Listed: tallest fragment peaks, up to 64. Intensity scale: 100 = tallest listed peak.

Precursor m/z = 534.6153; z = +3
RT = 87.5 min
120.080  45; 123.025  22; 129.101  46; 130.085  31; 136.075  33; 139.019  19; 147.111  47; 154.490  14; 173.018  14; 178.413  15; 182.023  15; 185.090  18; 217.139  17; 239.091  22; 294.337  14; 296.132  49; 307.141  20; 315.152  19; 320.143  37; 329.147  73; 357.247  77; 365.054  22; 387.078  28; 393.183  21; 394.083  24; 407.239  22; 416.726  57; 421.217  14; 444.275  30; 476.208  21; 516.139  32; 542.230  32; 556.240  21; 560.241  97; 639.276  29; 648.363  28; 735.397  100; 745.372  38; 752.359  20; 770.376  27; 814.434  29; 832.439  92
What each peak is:
y(1)	147.11
y(3)	357.25
y(4)	444.28
y(6)	648.36
y(7)	735.40
y(8)	832.44
y(8)++	416.73
b(3)	296.13
b(5)	560.24
b(6)++	329.15
b(7)	770.38
y(1)-H2O	129.10
y(1)-NH3	130.09
y(8)-H2O	814.43
b(5)-H2O	542.23
b(6)-H2O	639.28
b(6)-H2O++	320.14
b(7)-H2O	752.36
internal-PS	185.09
internal-PSGFS	476.21
Imm-F	120.08
Imm-Y	136.08
Likeliest peptide: TGHYTPLPSGFSPLK
How sure: secure
Also possible: none
Mods: none | Elemental formula: C75H112N18O21 | Monoisotopic mass: 1600.8249 Da | Bond coverage: 9 of 14 | Stretches of unproven order: T1-H3, Y4-T5, G10-F11, P13-L14

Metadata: Sample details: organism: Nicotiana benthamiana. For digestion, trypsin was used. Data were collected with HCD fragmentation on Orbitrap Exploris 480.